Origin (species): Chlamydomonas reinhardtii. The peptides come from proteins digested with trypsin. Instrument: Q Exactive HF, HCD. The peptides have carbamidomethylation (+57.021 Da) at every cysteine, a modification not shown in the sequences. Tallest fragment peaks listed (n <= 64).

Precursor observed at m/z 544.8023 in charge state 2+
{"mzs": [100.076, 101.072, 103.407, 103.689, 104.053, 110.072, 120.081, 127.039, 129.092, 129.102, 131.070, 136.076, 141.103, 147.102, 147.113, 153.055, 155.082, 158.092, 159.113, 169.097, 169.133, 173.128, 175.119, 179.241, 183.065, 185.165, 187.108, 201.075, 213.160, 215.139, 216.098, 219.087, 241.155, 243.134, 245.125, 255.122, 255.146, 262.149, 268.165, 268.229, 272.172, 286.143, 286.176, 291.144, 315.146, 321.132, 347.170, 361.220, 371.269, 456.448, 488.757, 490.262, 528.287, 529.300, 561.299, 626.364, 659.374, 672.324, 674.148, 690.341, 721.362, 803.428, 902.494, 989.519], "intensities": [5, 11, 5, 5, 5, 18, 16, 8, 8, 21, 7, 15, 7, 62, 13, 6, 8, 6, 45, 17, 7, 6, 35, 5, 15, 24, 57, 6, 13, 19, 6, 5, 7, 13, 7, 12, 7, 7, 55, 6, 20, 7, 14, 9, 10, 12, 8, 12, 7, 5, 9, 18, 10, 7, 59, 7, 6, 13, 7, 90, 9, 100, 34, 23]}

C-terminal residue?
It is arginine (R).

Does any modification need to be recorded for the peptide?
No, there is none to report.

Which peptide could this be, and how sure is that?
#1 VSVLEAEVSR [almost certain]

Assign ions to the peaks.
y1-NH3+ = 158.092 | a2+ = 159.113 | b2-H2O+ = 169.097 | y1+ = 175.119 | internal VL-CO = 185.165 | b2+ = 187.108 | internal VL = 213.160 | internal LE-CO = 215.139 | internal LE = 243.134 | y2-NH3+ = 245.125 | y2+ = 262.149 | b3-H2O+ = 268.165 | b3+ = 286.176 | y3+ = 361.220 | y4+ = 490.262 | y5+ = 561.299 | y6-H2O+ = 672.324 | y6+ = 690.341 | y7+ = 803.428 | y8+ = 902.494 | y9+ = 989.519

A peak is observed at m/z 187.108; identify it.
m/z 187.108 corresponds to b2+, i.e. the first 2 residues (VS), charge 1+.

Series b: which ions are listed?
b2 and b3.